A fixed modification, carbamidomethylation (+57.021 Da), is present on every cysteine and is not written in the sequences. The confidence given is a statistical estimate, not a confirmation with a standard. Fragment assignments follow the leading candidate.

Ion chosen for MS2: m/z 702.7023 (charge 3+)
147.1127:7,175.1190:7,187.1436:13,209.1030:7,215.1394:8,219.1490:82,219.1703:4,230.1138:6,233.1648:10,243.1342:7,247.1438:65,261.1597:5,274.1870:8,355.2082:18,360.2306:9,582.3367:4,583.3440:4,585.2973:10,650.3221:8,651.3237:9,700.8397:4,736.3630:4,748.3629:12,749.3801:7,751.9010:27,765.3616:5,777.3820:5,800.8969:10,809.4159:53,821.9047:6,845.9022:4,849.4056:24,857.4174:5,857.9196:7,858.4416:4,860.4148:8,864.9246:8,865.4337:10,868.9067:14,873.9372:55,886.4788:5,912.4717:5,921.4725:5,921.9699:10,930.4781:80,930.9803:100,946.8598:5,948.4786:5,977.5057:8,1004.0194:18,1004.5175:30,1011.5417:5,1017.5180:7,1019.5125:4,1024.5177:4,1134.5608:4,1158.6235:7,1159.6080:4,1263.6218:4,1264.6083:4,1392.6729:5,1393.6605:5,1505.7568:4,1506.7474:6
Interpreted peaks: {"147.1127": "y1 +K", "355.2082": "y3 +HA", "585.2973": "y5 +TE", "748.3629": "y6 +Y", "849.4056": "y7 +T", "948.4786": "y8 +V", "1019.5125": "y9 +A", "751.9010": "y13^2", "809.4159": "y14^2 +N(deam)", "873.9372": "y15^2 +E", "930.4781": "y16^2 +L", "1004.0194": "y17^2 +F", "247.1438": "b2 +VF", "360.2306": "b3 +L", "1158.6235": "b10", "800.8969": "y14-NH3^2", "864.9246": "y15-H2O^2", "921.4725": "y16-H2O^2", "921.9699": "y16-NH3^2", "219.1490": "a2", "209.1030": "int HA", "215.1394": "int LE-CO", "233.1648": "int FL-CO", "243.1342": "int LE", "261.1597": "int FL", "865.4337": "y15-H2O^2+i", "930.9803": "y16^2+i", "1004.5175": "y17^2+i"}
Sequences that fit:
1. VFLEN(deam)VIRDAVTYTEHAK 99%
Elemental formula: C95H148N24O30 | Monoisotopic mass: 2105.0793 Da | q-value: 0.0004

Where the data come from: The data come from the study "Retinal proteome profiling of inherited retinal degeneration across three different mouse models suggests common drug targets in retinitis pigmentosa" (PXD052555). The sample is from Mus musculus. Frozen retinas ground in liquid nitrogen, lysed in SDC buffer, reduced with TCEP, alkylated with chloroacetamide, digested with Lys-C and trypsin, desalted on C18; label-free DDA LC-MS/MS on Q Exactive, MaxQuant/MaxLFQ quantification. The sample: material: retina; genotype: wild type; health: healthy; time: postnatal day 38; setting: dark rearing to postnatal day 28, then cyclic light rearing for 9 days; sex: male. The enzyme used for digestion was trypsin. Tandem mass spectra were obtained on Q Exactive by means of HCD fragmentation.